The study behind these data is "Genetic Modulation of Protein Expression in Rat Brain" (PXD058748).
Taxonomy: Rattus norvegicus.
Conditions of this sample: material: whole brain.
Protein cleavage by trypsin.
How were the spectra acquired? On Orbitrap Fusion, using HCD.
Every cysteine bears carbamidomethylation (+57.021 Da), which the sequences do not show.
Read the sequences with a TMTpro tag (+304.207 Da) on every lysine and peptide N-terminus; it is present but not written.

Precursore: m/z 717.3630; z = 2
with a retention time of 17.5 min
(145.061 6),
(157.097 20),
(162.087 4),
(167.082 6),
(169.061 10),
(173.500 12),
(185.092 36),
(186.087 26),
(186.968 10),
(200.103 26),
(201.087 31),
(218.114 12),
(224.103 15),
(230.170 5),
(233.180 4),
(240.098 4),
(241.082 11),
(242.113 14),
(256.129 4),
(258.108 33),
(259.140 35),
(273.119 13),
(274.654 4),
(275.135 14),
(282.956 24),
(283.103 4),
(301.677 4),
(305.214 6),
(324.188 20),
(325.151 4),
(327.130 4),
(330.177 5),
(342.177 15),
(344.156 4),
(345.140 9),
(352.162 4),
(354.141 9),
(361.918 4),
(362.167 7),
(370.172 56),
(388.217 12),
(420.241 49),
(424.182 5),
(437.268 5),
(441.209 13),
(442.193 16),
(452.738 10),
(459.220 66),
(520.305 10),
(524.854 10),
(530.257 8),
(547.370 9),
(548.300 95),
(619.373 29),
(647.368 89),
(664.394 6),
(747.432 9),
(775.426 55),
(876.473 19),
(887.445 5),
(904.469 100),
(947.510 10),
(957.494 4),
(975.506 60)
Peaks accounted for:
218.114  y(2)
275.135  y(3)
362.167  y(4)
459.220  y(5)
530.257  y(6)
420.241  b(1)
548.300  b(2)
647.368  b(3)
775.426  b(4)
904.469  b(5)
975.506  b(6)
200.103  y(2)-H2O
201.087  y(2)-NH3
258.108  y(3)-NH3
344.156  y(4)-H2O
345.140  y(4)-NH3
441.209  y(5)-H2O
442.193  y(5)-NH3
887.445  b(5)-NH3
957.494  b(6)-H2O
520.305  a(2)
619.373  a(3)
747.432  a(4)
876.473  a(5)
947.510  a(6)
145.061  int. SG
157.097  int. PS-CO
167.082  int. PS-H2O
185.092  int. PS
186.087  int. GQ
224.103  int. PSG-H2O
242.113  int. PSG
256.129  int. APS
273.119  int. SGQ
370.172  int. PSGQ
305.214  intact tag
Sequence: DQVQEAPSGQA, secure
Modifications: only the fixed ones | Mass error: -0.3 ppm | Explained intensity: 80% | Bond coverage: 9 of 10 | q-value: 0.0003 | Observed mass: 1432.711 Da